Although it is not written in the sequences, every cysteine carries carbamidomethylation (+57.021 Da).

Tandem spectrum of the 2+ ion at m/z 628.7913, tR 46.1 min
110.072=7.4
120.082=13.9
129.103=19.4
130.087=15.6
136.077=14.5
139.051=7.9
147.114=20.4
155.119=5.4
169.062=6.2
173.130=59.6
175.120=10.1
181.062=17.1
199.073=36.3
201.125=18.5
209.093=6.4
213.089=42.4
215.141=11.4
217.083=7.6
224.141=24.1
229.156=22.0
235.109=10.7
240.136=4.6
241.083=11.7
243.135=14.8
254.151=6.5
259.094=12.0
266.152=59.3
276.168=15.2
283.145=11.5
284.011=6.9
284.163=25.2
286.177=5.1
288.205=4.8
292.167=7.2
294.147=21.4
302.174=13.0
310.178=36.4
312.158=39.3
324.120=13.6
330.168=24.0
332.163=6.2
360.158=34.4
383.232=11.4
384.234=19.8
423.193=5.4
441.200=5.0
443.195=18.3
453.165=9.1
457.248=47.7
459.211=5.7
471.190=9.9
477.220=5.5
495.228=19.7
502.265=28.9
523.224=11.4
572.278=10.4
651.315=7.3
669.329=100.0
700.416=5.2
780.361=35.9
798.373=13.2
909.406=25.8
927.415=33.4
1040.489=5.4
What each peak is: 147.114 is y1+, 310.178 is y2+, 457.248 is y3+, 572.278 is y4+, 669.329 is y5+, 798.373 is y6+, 927.415 is y7+, 217.083 is b2+, 330.168 is b3+, 459.211 is b4+, 129.103 is y1-H2O+, 130.087 is y1-NH3+, 292.167 is y2-H2O+, 651.315 is y5-H2O+, 780.361 is y6-H2O+, 909.406 is y7-H2O+, 199.073 is b2-H2O+, 312.158 is b3-H2O+, 441.200 is b4-H2O+, 302.174 is a3+, 173.130 is internal SL-CO, 201.125 is internal SL, 213.089 is internal PD, 215.141 is internal LE-CO, 241.083 is internal EE-H2O, 243.135 is internal LE, 259.094 is internal EE, 360.158 is internal PDF, 523.224 is internal PDFY, 120.082 is immonium F, 136.077 is immonium Y
Best match: (+42.01)-SSLEEPDFYK (99%)
Precursor error: +5.7 ppm; Intensity explained: 63%; Backbone bonds with an ion: 8 of 9; Protein match: Interleukin-12 subunit alpha (IL12A, P29459); Precursor neutral mass: 1255.568 Da

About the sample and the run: Taxonomy: Homo sapiens. Proteins were proteolysed with trypsin. These are HCD spectra.